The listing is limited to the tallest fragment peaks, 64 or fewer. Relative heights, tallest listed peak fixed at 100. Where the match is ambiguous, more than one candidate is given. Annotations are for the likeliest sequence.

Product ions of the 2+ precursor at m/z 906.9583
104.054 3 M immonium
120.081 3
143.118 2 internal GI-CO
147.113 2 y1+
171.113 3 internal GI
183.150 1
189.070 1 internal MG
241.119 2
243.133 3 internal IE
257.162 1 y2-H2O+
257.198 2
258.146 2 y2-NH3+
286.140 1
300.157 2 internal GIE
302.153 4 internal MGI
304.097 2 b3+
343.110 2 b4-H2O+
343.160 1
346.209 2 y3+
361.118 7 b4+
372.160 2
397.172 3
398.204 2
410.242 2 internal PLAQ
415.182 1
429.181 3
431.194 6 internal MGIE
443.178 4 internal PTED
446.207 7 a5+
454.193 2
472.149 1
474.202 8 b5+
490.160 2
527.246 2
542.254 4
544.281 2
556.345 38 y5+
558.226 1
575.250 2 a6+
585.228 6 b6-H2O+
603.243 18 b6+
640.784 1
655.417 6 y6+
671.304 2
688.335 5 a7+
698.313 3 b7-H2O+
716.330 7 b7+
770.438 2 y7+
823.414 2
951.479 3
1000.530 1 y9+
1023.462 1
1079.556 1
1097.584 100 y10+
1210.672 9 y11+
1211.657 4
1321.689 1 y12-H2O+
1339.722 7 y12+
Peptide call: GDMGIEIPTEDVPLAQK
Match confidence: 99%
Not ruled out: n/a
PTMs: none
Molecular formula: C78H129N19O28S
Backbone bonds with an ion: 11 of 16
Neutral mass: 1811.902 Da
Residues whose order the peaks leave open: G1-M3, T9-E10, P13-L14, A15-Q16

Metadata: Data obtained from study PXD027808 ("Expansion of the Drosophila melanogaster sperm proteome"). Species sampled: Drosophila melanogaster. Experimental condition: strain: w1118; material: sperm from seminal vesicles; time: 7 days old; medium: cornmeal medium. Digest: trypsin. Acquisition instrument: Q Exactive.